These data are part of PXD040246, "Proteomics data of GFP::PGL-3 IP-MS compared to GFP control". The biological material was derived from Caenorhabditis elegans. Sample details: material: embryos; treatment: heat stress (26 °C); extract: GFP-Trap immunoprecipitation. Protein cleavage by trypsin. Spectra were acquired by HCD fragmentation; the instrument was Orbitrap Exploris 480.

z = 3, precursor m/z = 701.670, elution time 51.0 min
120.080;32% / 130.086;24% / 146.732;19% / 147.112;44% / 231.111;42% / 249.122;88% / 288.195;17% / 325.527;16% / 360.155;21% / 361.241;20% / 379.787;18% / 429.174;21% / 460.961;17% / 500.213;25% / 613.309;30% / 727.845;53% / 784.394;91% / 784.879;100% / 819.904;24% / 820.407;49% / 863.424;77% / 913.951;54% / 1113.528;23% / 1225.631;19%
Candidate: EFTSALNDLMYGREDTLK
Est. probability: 90%
Formula: C91H143N23O32S
Calculated monoisotopic mass: 2101.9990 Da
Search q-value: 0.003
Observed mass: 2101.988 Da
Residues the ladder does not order: E1-F2, N7-D8, L9-D15, T16-L17
Identified fragments: y13(2+) = 784.394 | a2 = 249.122 | y15(2+) = 863.424 | y16(2+) = 913.951 | y12(2+) = 727.845 | y1 = 147.112 | immonium F = 120.080 | y10(2+) = 613.309 | y1-17 = 130.086 | y14(2+) = 819.904 | b3-18 = 360.155 | y3 = 361.241 | y10 = 1225.631